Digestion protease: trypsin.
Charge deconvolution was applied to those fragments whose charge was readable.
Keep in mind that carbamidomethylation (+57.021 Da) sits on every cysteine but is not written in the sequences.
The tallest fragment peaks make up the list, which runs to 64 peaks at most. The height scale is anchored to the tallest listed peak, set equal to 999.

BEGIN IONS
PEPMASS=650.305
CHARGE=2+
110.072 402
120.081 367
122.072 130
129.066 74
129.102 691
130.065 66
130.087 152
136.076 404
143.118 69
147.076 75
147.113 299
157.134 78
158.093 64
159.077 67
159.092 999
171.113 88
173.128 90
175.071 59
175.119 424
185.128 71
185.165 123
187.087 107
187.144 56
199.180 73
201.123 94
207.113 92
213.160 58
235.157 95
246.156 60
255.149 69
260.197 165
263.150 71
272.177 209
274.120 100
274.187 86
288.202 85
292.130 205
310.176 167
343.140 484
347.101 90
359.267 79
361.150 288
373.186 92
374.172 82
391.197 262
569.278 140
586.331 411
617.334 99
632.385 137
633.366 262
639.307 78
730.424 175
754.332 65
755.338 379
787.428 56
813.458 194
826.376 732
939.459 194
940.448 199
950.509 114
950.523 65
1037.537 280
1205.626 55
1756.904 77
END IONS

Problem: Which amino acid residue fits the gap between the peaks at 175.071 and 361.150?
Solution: The spacing of 186.079 matches tryptophan (W), whose residue mass is 186.079.

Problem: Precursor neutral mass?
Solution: Mass (neutral) 1298.595 Da, computed as (m/z − 1.00728) × 2.

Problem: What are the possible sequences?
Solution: SSWIAGECVYK 0.99

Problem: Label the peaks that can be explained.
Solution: [(129.102, "y1-18"), (130.087, "y1-17"), (136.076, "imm(Y)"), (147.076, "a2"), (147.113, "y1"), (159.092, "imm(W)"), (175.071, "b2"), (310.176, "y2"), (343.140, "b3-18"), (347.101, "internal-GEC"), (361.150, "b3"), (569.278, "y4"), (755.338, "y6"), (826.376, "y7"), (939.459, "y8")]